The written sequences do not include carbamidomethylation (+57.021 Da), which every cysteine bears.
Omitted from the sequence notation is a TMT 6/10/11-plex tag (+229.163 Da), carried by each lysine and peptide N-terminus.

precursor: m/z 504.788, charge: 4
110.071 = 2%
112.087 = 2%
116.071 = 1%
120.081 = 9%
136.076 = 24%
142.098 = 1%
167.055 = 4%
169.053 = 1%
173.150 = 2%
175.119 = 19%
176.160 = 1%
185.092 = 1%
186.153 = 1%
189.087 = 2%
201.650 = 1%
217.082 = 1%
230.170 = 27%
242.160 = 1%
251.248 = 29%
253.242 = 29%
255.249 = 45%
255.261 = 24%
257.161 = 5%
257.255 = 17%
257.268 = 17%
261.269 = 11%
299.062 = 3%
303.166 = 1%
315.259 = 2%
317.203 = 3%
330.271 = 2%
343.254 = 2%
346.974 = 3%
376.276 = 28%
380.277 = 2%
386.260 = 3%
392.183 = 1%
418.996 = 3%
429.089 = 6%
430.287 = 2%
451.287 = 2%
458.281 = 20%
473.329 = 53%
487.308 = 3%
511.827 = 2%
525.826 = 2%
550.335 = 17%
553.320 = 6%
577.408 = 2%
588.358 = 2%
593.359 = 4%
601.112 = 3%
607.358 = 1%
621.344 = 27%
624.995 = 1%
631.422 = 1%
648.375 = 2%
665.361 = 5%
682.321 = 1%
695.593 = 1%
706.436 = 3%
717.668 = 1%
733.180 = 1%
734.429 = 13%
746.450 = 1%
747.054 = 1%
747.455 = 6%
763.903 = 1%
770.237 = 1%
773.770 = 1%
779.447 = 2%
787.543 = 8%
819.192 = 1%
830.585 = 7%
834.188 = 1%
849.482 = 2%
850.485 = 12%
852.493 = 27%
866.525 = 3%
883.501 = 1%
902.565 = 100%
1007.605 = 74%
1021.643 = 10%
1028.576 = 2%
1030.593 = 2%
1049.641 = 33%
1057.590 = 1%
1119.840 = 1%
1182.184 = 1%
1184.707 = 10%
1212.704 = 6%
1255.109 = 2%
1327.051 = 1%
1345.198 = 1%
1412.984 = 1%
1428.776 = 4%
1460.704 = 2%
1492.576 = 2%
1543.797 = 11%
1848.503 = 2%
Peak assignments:
  902.565 b4
  473.329 y2
  1049.641 b5
  376.276 y1
  230.170 cleaved tag
  136.076 imm Y
  1543.797 b9
  1184.707 a6
  1021.643 a5
  120.081 imm F
  787.543 b3
  1212.704 b6
  1428.776 b8
  317.203 b1
  648.375 b7-H2O²⁺
  430.287 b2
  588.358 y3
  763.903 b9-NH3²⁺
Candidate: SIKDFYTDDPK - 0.99
Modifications: only the fixed ones; Theoretical neutral mass: 2015.1184 Da; Matched intensity: 39%; Cleavages seen: 9 of 10; Measured neutral mass: 2015.123 Da

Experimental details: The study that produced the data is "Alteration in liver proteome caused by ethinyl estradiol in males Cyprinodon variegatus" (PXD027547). In terms of species, the sample is from Cyprinodon variegatus. enzyme=trypsin. Spectrometer: LTQ Orbitrap Elite.